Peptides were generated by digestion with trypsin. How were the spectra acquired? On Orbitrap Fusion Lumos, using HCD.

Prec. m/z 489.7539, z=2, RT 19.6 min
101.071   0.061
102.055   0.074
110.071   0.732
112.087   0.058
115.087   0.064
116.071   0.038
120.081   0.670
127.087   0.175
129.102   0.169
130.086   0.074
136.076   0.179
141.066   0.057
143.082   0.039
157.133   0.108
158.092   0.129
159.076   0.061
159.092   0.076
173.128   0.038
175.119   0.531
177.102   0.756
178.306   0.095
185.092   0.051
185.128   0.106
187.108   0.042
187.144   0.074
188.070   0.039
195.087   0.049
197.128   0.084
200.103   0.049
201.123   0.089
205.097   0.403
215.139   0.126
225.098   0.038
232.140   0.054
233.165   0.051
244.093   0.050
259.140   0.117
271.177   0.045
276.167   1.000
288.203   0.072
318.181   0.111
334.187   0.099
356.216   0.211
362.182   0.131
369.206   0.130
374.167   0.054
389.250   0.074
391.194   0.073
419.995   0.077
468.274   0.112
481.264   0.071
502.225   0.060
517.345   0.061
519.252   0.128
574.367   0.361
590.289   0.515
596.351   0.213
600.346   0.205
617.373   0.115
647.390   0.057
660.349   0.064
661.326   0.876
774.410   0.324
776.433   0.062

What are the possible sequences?
GFLAAQDTR
Estimated probability: 99%

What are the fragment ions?
276.167	y(2)
661.326	y(6)
177.102	a(2)
120.081	imm(F)
175.119	y(1)
590.289	y(5)
205.097	b(2)
774.410	y(7)
158.092	y(1)-NH3
519.252	y(4)
259.140	y(2)-NH3
318.181	b(3)
157.133	LA-CO internal
185.128	LA internal
391.194	y(3)
115.087	AA-CO internal
101.071	imm(Q)
502.225	y(4)-NH3
112.087	imm(R-NH3)
374.167	y(3)-NH3
244.093	QD internal
200.103	AQ internal
143.082	AA internal

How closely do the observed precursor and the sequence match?
The m/z should be 489.7538 in theory, so the error is +0.2 ppm.